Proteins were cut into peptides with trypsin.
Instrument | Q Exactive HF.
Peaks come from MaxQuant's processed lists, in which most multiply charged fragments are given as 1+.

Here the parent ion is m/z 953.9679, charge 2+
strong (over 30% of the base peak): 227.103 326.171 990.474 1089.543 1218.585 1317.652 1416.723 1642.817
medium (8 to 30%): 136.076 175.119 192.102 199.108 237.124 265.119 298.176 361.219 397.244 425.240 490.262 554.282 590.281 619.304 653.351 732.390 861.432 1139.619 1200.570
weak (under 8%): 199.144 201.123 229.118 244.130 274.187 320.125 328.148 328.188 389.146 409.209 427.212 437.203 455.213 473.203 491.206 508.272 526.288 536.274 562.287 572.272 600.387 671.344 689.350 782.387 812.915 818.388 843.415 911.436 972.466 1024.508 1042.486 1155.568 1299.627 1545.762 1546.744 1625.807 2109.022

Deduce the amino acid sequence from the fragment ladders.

Precursor record: m/z 953.9679 | charge 2+ | neutral mass 1905.921 Da.

From a start of water plus a proton (19.018), the y ions read from the C-terminal end:
y1 175.119: +156.101 = R
y2 274.187: +99.068 = V
y3 361.219: +87.032 = S
y4 490.262: +129.043 = E
y5 619.304: +129.042 = E
y6 732.390: +113.086 = L/I
y7 861.432: +129.042 = E
y8 990.474: +129.042 = E
y9 1089.543: +99.069 = V
y10 1218.585: +129.042 = E
y11 1317.652: +99.067 = V
y12 1416.723: +99.071 = V
y13 1545.762: +129.039 = E
y14 1642.817: +97.055 = P
Interval from the last y ion to the full peptide (MH+): 264.11 = perhaps T + Y (order unknown)

Start at 1.007 (a proton) and follow the b series from the N-terminus:
b2 265.119: +264.112 = perhaps T + Y (order unknown)
b ion 590.281: +325.162 = unidentified residues
b ion 689.350: +99.069 = V
b ion 818.388: +129.038 = E

What the steps support is (264.112 Da)PEVVEVEELEESVR; they leave the rest open. Any L could be I.

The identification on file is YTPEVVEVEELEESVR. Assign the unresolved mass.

264.112: YT, 264.111 by calculation
The peptide's calculated mass is 1905.921 Da.

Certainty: almost certain, 99%
What each peak is:
y11+	1317.652
PEV internal	326.171
y10+	1218.585
PE internal	227.103
y8+	990.474
y14+	1642.817
y9+	1089.543
y12+	1416.723
y7+	861.432
PEVV internal	425.240
PEVVE internal	554.282
TP internal	199.108
y6+	732.390
y5+	619.304
a2+	237.124
y4+	490.262
y10-H2O+	1200.570
y3+	361.219
PEVVEV internal	653.351
imm(Y)	136.076
b2+	265.119
y1+	175.119
b5+	590.281
b5-H2O+	572.272
y13+	1545.762
y8-H2O+	972.466
EVV internal	328.188
EV internal	229.118
TPE internal	328.148
b6-H2O+	671.344
y2+	274.187
y9-H2O++	536.274
b6+	689.350
a5+	562.287
y7-H2O+	843.415
VV internal	199.144
EV-CO internal	201.123
b4-H2O+	473.203
b7+	818.388